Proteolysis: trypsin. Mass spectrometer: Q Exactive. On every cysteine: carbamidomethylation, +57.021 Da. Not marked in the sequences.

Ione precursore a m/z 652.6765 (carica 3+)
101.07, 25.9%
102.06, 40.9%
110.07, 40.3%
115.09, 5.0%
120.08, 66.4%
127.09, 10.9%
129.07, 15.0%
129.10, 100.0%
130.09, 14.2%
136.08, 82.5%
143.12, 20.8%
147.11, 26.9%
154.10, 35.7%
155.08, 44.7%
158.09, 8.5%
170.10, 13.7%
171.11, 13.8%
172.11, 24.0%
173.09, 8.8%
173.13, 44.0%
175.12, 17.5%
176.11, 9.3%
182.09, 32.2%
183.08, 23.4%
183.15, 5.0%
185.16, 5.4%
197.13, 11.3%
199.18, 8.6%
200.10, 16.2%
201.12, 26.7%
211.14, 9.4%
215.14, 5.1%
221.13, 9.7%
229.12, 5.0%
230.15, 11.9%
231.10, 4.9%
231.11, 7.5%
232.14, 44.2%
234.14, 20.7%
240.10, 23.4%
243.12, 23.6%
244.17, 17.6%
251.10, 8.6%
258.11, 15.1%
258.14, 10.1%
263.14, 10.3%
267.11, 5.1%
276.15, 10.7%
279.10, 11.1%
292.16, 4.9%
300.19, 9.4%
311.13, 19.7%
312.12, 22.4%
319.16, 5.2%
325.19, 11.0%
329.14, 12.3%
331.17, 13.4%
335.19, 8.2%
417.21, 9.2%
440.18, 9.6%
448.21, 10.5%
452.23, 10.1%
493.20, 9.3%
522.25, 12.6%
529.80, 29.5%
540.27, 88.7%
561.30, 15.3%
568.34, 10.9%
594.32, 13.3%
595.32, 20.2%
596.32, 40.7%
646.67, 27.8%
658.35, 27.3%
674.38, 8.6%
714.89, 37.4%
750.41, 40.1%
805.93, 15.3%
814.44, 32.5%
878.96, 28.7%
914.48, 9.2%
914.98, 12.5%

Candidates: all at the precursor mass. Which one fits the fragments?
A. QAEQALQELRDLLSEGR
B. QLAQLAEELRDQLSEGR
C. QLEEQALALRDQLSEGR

The answer is A.

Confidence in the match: secure, 99%
Peak annotations:
a1+ 101.07
Imm-E 102.06
y1-NH3+ 158.09
a2+ 172.11
y1+ 175.12
b2-H2O+ 182.09
b2-NH3+ 183.08
b2+ 200.10
y2+ 232.14
b3-H2O+ 311.13
b3-NH3+ 312.12
b3+ 329.14
b4-NH3+ 440.18
y4+ 448.21
y9++ 529.80
y5+ 561.30
y10++ 594.32
prec-H2O+++ 646.67
y11++ 658.35
y6+ 674.38
y12++ 714.89
y13++ 750.41
y14-NH3++ 805.93
y14++ 814.44
y15++ 878.96
y16++ 914.48
y16++ iso1 914.98